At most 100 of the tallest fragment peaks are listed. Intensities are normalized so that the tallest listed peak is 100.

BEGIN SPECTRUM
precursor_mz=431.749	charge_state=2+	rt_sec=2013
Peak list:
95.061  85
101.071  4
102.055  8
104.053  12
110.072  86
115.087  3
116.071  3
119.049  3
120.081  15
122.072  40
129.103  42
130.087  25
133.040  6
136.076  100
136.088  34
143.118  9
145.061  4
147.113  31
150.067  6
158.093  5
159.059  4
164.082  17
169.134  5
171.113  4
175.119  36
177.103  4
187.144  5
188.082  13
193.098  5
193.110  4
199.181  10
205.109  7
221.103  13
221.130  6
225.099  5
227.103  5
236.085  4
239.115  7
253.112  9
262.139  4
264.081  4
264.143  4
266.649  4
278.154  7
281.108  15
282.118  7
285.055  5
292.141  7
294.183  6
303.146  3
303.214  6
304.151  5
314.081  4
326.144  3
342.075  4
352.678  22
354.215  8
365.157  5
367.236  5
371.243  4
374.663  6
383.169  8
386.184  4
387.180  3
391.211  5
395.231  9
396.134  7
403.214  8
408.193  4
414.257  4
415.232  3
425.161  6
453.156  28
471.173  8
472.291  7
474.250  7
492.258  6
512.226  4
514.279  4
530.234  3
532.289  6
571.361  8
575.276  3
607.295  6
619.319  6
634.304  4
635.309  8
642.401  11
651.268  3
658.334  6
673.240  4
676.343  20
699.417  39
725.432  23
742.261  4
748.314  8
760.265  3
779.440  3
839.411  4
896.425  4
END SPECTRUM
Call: [Delta:H(2)C(2)]-HGAVTPVR - 80%
Peak annotations: 110.072 H immonium | 136.088 a1 | 158.093 y1-NH3 | 164.082 b1 | 175.119 y1 | 193.110 a2 | 221.103 b2 | 264.143 a3 | 292.141 b3 | 354.215 y3-NH3 | 371.243 y3 | 391.211 b4 | 472.291 y4 | 474.250 b5-H2O | 492.258 b5 | 571.361 y5 | 642.401 y6 | 699.417 y7

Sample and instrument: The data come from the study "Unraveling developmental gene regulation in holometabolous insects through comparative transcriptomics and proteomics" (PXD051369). Sample source (organism): Bombyx mori. Sample details: material: whole animal; time: pupa, day 3 post-pupation; stage: pupa. The protease here was trypsin. The spectra come from Orbitrap Exploris 480, and fragmentation was by HCD.